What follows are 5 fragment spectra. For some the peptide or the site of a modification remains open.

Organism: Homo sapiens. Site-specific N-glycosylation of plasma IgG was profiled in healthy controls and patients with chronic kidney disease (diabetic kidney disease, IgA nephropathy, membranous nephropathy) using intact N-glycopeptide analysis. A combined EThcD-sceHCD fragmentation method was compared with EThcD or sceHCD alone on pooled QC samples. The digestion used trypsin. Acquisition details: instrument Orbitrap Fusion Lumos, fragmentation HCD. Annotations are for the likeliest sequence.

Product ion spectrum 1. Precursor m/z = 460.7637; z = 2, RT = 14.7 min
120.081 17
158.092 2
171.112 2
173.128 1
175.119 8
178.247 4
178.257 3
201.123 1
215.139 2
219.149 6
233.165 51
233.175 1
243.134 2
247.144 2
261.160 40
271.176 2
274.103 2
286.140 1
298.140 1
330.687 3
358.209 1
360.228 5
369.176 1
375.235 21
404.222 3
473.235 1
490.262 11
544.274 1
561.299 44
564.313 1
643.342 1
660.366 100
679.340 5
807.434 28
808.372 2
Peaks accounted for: 120.081 = immonium F; 158.092 = y1-NH3; 175.119 = y1; 219.149 = internal-FV-CO; 233.165 = a2; 247.144 = internal-FV; 261.160 = b2; 330.687 = y5++; 360.228 = b3; 404.222 = y6++; 544.274 = y4-NH3; 561.299 = y4; 643.342 = y5-NH3; 660.366 = y5; 807.434 = y6
Peptide call: LFVEKER [95%]
Precursor mass error: +0.1 ppm | Matched intensity: 83% | From protein: Heat shock protein HSP 90-alpha (HSP90AA1, P07900) | Position in protein: 220-226 | Precursor neutral mass: 919.513 Da | Cleavage: one end was not made by the enzyme

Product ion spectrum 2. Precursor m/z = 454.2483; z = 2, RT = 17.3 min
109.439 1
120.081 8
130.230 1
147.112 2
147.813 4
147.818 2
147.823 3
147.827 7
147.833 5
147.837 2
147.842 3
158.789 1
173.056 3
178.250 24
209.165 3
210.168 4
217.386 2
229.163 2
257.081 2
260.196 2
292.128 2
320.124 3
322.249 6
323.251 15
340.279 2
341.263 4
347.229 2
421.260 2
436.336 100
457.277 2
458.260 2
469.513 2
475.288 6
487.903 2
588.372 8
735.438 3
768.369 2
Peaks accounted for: 147.112 = y1; 173.056 = b2; 260.196 = y2; 735.438 = y6
Peptide call: DGLYQALK [25%]
Precursor neutral mass: 906.482 Da

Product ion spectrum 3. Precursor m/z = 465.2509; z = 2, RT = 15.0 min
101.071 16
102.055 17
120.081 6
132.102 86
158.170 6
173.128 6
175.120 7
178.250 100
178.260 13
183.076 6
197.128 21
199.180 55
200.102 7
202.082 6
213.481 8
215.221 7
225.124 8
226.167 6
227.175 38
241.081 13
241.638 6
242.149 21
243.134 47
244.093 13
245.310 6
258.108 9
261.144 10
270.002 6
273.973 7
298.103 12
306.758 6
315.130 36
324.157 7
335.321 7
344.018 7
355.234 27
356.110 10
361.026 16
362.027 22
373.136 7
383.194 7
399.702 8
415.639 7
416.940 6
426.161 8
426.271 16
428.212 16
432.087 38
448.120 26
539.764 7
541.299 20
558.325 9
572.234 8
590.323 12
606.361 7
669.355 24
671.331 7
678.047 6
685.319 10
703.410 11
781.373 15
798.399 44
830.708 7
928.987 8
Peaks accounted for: 101.071 = immonium Q; 102.055 = immonium E; 132.102 = y1; 199.180 = a2; 227.175 = b2; 243.134 = y2-H2O; 261.144 = y2; 315.130 = internal-QAD; 355.234 = b3; 373.136 = internal-DQE; 426.271 = b4; 428.212 = internal-LQAD; 541.299 = b5; 669.355 = b6; 685.319 = y6-H2O; 781.373 = b7-NH3; 798.399 = b7
Peptide call: ILQADQEL [99%]
Precursor mass error: +0.7 ppm | Matched intensity: 46% | From protein: Apolipoprotein L1 (APOL1, O14791) | Position in protein: 391-398 | Precursor neutral mass: 928.487 Da

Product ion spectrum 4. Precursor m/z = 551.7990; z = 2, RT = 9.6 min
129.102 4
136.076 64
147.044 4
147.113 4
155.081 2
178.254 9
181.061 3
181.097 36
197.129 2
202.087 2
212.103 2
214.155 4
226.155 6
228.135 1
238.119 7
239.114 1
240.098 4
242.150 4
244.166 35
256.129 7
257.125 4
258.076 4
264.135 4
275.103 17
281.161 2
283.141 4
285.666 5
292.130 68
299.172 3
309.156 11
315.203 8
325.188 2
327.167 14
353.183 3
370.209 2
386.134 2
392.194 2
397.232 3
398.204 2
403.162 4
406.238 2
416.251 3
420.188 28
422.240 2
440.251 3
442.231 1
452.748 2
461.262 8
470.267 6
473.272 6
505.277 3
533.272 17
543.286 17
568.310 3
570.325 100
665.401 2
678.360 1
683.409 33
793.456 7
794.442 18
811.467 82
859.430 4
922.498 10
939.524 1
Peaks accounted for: 129.102 = y1-H2O; 136.076 = immonium Y; 147.113 = y1; 155.081 = internal-PG; 214.155 = internal-QL-CO; 226.155 = y2-H2O; 228.135 = y5-H2O++; 238.119 = internal-PGT-H2O; 242.150 = internal-QL; 244.166 = y2; 256.129 = internal-PGT; 257.125 = internal-QQ; 264.135 = a2; 275.103 = b2-NH3; 285.666 = y6++; 292.130 = b2; 315.203 = y3; 327.167 = internal-PGTA; 370.209 = internal-QQL; 392.194 = a3; 397.232 = y8-H2O++; 403.162 = b3-NH3; 406.238 = y8++; 416.251 = y4; 420.188 = b3; 461.262 = y9-H2O++; 470.267 = y9++; 473.272 = y5; 505.277 = a4; 533.272 = b4; 543.286 = prec-NH3++; 570.325 = y6; 665.401 = y7-H2O; 683.409 = y7; 793.456 = y8-H2O; 794.442 = y8-NH3; 811.467 = y8; 859.430 = b8; 922.498 = y9-NH3; 939.524 = y9
Peptide call: YQQLPGTAPK [99%]
Precursor mass error: +1.4 ppm | Matched intensity: 85% | Precursor neutral mass: 1101.583 Da | Cleavage: one end was not made by the enzyme

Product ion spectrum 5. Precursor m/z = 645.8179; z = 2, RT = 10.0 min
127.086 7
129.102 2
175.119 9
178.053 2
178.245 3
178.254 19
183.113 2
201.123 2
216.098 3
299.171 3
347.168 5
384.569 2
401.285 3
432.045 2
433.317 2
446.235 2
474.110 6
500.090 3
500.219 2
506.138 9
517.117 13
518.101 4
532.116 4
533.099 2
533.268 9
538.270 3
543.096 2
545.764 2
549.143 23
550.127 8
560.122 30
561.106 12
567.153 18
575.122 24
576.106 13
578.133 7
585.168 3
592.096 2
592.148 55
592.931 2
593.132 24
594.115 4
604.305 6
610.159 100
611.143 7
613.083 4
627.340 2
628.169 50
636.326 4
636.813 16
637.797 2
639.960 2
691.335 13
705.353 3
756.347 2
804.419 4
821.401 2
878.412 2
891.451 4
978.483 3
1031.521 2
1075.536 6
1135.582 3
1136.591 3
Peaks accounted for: 175.119 = y1; 216.098 = b2; 347.168 = y3; 446.235 = y4; 533.268 = y5; 538.270 = y11++; 604.305 = y6; 636.813 = prec-H2O++; 691.335 = y7; 804.419 = y8; 891.451 = y9; 978.483 = y10; 1075.536 = y11
Peptide call: QSPSSLSASVGDR [90%]
Precursor mass error: +0.1 ppm | Matched intensity: 14% | Precursor neutral mass: 1289.621 Da | Cleavage: one end was not made by the enzyme